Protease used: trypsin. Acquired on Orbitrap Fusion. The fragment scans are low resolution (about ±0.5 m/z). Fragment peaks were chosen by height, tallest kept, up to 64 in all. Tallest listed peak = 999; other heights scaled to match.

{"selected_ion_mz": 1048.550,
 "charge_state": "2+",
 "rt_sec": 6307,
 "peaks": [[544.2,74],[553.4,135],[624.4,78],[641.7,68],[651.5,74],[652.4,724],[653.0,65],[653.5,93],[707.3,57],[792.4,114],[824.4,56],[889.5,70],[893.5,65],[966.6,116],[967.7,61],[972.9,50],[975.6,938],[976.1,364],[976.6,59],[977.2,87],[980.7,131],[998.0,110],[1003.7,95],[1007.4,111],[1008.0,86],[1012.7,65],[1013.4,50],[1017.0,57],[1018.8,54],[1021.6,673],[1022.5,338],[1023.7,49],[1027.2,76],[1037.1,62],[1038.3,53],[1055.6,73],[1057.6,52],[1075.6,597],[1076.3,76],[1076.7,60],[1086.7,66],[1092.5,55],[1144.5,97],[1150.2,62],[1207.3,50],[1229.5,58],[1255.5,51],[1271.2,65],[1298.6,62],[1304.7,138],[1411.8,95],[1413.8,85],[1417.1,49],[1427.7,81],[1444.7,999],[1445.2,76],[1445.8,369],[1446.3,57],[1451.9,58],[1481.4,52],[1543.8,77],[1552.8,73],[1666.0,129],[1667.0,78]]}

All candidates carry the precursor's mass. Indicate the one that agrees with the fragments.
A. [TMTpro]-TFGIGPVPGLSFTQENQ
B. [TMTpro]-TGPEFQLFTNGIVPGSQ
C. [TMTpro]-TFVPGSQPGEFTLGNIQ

Answer C: [TMTpro]-TFVPGSQPGEFTLGNIQ.

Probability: 99%
Identified fragments: 1444.7 = y14, 652.4 = b3, 1021.6 = b7, 1075.6 = y10, 1022.5 = b7 M+1, 1304.7 = b10, 553.4 = b2, 1666.0 = b13, 792.4 = y7, 1003.7 = b7-18, 1427.7 = y14-17, 624.4 = a3, 1667.0 = b13 M+1, 1543.8 = y15, 544.2 = y5, 1552.8 = b12, 893.5 = b6, 1451.9 = b11, 1057.6 = y10-18